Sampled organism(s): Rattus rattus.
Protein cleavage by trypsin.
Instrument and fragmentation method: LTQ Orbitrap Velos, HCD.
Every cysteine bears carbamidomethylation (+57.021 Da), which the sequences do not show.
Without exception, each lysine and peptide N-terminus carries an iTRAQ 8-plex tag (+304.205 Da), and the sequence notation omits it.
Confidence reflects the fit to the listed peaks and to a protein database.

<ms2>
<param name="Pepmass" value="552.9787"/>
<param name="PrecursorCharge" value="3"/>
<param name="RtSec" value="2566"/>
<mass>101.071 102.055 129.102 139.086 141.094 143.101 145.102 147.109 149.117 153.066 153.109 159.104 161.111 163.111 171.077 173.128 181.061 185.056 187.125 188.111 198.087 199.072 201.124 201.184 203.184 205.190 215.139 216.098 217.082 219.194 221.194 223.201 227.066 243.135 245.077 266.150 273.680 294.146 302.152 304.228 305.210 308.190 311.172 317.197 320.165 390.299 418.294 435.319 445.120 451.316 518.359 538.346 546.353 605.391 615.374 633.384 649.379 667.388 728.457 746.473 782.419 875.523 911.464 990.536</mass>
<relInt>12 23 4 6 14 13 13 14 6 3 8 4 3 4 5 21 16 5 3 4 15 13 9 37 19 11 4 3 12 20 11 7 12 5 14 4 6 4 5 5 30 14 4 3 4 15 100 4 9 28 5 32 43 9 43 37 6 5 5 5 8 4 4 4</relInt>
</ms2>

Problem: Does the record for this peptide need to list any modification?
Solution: No reportable modification.

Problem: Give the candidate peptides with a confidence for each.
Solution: {"IQSLEDESK": "99%"}

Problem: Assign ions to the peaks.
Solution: b1 418.294 | b3-H2O 615.374 | b2 546.353 | b3 633.384 | y2 538.346 | cleaved tag 305.210 | y1 451.316 | E immonium 102.055 | int(SL-CO) 173.128 | int(QS-H2O) 198.087 | a1 390.299 | int(ED) 245.077 | int(ES-H2O) 199.072 | Q immonium 101.071 | int(ED-H2O) 227.066 | int(ES) 217.082 | int(SL) 201.124 | a3 605.391 | y4 782.419 | y3-H2O 649.379 | a2 518.359 | b4-H2O 728.457 | y3 667.388 | b4 746.473 | int(LE) 243.135 | b6 990.536 | b5 875.523 | int(LE-CO) 215.139 | y5 911.464 | int(QS) 216.098

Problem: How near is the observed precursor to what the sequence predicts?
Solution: The calculated m/z is 552.9803, so the error is -2.9 ppm.

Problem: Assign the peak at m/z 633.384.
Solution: The identity of the m/z 633.384 peak is b3: the first 3 residues (IQS), charge 1+.